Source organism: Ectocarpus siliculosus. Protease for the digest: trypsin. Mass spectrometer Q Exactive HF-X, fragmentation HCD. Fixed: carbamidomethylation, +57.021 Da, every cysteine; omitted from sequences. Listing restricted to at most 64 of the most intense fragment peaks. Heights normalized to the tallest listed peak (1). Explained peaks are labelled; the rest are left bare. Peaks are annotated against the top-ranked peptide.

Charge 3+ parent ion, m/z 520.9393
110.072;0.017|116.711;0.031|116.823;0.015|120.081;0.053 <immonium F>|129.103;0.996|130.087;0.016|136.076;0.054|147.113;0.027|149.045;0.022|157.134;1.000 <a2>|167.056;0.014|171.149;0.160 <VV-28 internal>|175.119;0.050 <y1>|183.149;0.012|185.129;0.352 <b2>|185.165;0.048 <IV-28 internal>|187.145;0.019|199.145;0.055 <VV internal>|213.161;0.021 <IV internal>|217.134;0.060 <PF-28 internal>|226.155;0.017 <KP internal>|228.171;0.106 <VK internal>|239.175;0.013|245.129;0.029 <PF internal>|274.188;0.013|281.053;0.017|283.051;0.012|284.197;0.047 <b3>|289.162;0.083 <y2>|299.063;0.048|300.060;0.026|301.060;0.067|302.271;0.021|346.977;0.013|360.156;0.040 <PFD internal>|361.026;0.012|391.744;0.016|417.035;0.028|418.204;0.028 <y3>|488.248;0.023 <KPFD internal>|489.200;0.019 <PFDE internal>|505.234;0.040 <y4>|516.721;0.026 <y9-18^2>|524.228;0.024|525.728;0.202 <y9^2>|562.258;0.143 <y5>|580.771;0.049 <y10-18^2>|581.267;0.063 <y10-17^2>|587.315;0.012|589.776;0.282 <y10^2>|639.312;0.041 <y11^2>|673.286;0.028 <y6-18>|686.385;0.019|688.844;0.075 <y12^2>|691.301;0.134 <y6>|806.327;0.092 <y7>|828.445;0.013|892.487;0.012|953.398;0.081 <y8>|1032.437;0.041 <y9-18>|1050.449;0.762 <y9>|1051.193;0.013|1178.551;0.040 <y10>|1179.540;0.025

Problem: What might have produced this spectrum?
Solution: AIVVKPFDEGSENR (prob. 0.99)